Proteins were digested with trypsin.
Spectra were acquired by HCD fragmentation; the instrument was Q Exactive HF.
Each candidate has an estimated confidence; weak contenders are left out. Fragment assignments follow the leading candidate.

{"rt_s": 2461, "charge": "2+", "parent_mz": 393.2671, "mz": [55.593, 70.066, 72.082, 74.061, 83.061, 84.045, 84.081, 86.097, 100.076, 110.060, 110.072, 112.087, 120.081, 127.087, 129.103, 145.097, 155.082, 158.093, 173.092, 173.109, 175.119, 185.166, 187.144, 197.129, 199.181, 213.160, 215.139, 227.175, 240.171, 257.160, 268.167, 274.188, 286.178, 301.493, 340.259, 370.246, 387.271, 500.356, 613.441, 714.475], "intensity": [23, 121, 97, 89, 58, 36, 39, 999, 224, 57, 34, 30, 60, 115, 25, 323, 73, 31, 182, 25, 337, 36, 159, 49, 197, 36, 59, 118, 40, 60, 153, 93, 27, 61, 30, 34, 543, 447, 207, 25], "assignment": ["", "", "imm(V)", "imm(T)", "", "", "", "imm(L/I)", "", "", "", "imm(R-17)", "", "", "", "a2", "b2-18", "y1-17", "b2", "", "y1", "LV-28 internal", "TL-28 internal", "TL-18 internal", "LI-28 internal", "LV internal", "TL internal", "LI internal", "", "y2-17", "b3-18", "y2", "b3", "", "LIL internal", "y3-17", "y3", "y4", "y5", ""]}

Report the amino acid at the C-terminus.
That is arginine (R).

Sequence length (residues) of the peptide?
7 residues in total.

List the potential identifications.
ATLILVR (strong, 95%)